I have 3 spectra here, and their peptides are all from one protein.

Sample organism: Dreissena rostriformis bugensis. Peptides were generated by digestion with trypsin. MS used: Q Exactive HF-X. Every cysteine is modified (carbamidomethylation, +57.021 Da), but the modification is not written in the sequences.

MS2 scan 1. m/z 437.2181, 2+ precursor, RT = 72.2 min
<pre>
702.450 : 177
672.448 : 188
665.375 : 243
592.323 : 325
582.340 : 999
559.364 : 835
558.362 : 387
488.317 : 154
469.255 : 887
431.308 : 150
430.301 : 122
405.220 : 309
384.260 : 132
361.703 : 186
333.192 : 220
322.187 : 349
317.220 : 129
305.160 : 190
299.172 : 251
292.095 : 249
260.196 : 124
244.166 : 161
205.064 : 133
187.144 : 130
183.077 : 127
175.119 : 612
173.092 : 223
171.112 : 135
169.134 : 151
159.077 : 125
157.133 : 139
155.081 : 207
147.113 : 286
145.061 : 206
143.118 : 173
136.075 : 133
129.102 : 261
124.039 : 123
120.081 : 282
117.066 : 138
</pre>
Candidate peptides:
1) SGM[+15.9949]IFFR: 0.99
Assignments:
<pre>
702.450 : 177 <n/a>
672.448 : 188 <n/a>
665.375 : 243 <y5-CH4SO>
592.323 : 325 <n/a>
582.340 : 999 <y4>
559.364 : 835 <n/a>
558.362 : 387 <n/a>
488.317 : 154 <n/a>
469.255 : 887 <y3>
431.308 : 150 <n/a>
430.301 : 122 <n/a>
405.220 : 309 <prec-CH4SO(2+)>
384.260 : 132 <n/a>
361.703 : 186 <n/a>
333.192 : 220 <n/a>
322.187 : 349 <y2>
317.220 : 129 <n/a>
305.160 : 190 <y2-NH3>
299.172 : 251 <n/a>
292.095 : 249 <b3>
260.196 : 124 <n/a>
244.166 : 161 <n/a>
205.064 : 133 <n/a>
187.144 : 130 <n/a>
183.077 : 127 <n/a>
175.119 : 612 <y1>
173.092 : 223 <n/a>
171.112 : 135 <n/a>
169.134 : 151 <n/a>
159.077 : 125 <n/a>
157.133 : 139 <n/a>
155.081 : 207 <n/a>
147.113 : 286 <n/a>
145.061 : 206 <b2>
143.118 : 173 <n/a>
136.075 : 133 <n/a>
129.102 : 261 <n/a>
124.039 : 123 <n/a>
120.081 : 282 <imm F>
117.066 : 138 <a2>
</pre>

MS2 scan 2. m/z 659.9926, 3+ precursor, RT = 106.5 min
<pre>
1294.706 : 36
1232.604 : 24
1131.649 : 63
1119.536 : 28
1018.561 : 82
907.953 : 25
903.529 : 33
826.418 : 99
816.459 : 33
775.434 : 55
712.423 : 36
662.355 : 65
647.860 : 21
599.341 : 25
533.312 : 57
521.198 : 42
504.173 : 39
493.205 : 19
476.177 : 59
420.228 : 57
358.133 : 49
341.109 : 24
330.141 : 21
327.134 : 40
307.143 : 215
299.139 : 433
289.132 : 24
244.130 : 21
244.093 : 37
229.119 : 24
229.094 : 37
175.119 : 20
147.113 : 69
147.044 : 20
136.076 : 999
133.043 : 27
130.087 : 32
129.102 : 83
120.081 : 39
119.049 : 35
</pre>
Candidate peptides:
1) YYGGNEYIDKIELLCK: 0.99
Assignments:
<pre>
1294.706 : 36 <y10>
1232.604 : 24 <n/a>
1131.649 : 63 <y9>
1119.536 : 28 <n/a>
1018.561 : 82 <y8>
907.953 : 25 <y15(2+)>
903.529 : 33 <y7>
826.418 : 99 <y14(2+)>
816.459 : 33 <n/a>
775.434 : 55 <y6>
712.423 : 36 <n/a>
662.355 : 65 <y5>
647.860 : 21 <y10(2+)>
599.341 : 25 <n/a>
533.312 : 57 <y4>
521.198 : 42 <n/a>
504.173 : 39 <n/a>
493.205 : 19 <n/a>
476.177 : 59 <n/a>
420.228 : 57 <y3>
358.133 : 49 <internal GGNE>
341.109 : 24 <n/a>
330.141 : 21 <n/a>
327.134 : 40 <b2>
307.143 : 215 <y2>
299.139 : 433 <a2>
289.132 : 24 <y2-H2O>
244.130 : 21 <internal DK>
244.093 : 37 <internal NE>
229.119 : 24 <internal ID>
229.094 : 37 <internal GGN>
175.119 : 20 <n/a>
147.113 : 69 <y1>
147.044 : 20 <n/a>
136.076 : 999 <imm Y>
133.043 : 27 <imm C(cam)>
130.087 : 32 <y1-NH3>
129.102 : 83 <y1-H2O>
120.081 : 39 <n/a>
119.049 : 35 <n/a>
</pre>

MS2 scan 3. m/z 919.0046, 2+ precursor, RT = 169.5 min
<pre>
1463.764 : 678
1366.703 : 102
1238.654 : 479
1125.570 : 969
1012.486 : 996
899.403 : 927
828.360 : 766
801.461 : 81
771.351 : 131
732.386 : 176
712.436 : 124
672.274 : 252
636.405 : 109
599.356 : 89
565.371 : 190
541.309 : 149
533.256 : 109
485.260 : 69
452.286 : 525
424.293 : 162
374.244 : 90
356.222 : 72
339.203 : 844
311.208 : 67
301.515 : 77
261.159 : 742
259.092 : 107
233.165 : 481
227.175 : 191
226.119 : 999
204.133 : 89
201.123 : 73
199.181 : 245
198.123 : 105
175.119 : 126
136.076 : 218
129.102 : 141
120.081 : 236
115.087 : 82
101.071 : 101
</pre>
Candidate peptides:
1) LFLPQIIIAGVSCYSR: 0.99
Assignments:
<pre>
1463.764 : 678 <y13>
1366.703 : 102 <y12>
1238.654 : 479 <y11>
1125.570 : 969 <y10>
1012.486 : 996 <y9>
899.403 : 927 <y8>
828.360 : 766 <y7>
801.461 : 81 <n/a>
771.351 : 131 <y6>
732.386 : 176 <y13(2+)>
712.436 : 124 <b6>
672.274 : 252 <y5>
636.405 : 109 <internal PQIIIA>
599.356 : 89 <b5>
565.371 : 190 <internal PQIII>
541.309 : 149 <n/a>
533.256 : 109 <n/a>
485.260 : 69 <n/a>
452.286 : 525 <internal LPQI>
424.293 : 162 <n/a>
374.244 : 90 <b3>
356.222 : 72 <n/a>
339.203 : 844 <internal LPQ>
311.208 : 67 <n/a>
301.515 : 77 <n/a>
261.159 : 742 <b2>
259.092 : 107 <n/a>
233.165 : 481 <a2>
227.175 : 191 <internal II>
226.119 : 999 <internal PQ>
204.133 : 89 <n/a>
201.123 : 73 <n/a>
199.181 : 245 <internal II-CO>
198.123 : 105 <internal PQ-CO>
175.119 : 126 <y1>
136.076 : 218 <imm Y>
129.102 : 141 <n/a>
120.081 : 236 <imm F>
115.087 : 82 <n/a>
101.071 : 101 <imm Q>
</pre>

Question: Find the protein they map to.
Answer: Serine hydroxymethyltransferase (DPMN_026357, A0A9D4RE75, Dreissena polymorpha).

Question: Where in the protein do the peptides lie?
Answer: YYGGNEYIDKIELLCK (81-96), LFLPQIIIAGVSCYSR (191-206), SGMIFFR (263-269).

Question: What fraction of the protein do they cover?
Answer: 8% (39 of 480 residues).